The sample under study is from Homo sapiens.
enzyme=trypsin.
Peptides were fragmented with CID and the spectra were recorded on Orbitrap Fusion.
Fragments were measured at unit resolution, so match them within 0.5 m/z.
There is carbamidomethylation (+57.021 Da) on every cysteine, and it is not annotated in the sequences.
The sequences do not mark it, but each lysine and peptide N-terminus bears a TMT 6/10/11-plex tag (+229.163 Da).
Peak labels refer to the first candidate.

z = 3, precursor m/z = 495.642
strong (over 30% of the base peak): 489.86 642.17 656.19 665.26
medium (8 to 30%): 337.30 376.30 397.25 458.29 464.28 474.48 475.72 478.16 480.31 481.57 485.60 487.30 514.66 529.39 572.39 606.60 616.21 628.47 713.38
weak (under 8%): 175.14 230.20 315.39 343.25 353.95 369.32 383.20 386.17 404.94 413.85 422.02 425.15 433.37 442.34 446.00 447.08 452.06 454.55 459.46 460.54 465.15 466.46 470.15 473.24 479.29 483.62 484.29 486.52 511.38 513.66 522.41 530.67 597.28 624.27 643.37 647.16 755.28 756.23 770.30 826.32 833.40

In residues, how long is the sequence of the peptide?
12 residues in total.

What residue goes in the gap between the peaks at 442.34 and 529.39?
For a gap of 87.05, the match is serine (S), with residue mass 87.03.

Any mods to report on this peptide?
None.

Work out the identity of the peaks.
mz,ion
656.19,b11++
489.86,precursor-H2O+++
458.29,y4+
529.39,b3+
514.66,b8++
606.60,b10++
713.38,b5+
175.14,y1+
459.46,y4+ 13C
522.41,y10++
442.34,b2+
511.38,b3-H2O+

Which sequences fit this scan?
{"LVSIAGTRPSVR": "99%"}

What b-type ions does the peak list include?
b2, b3, b5, b8, b10 and b11.

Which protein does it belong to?
Elongator complex protein 4 (ELP4, Q96EB1), residues 46 to 57.

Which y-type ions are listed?
y1, y4 and y10.

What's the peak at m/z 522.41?
Ion y10++ is the peak at m/z 522.41: the last 10 residues (SIAGTRPSVR), charge 2+.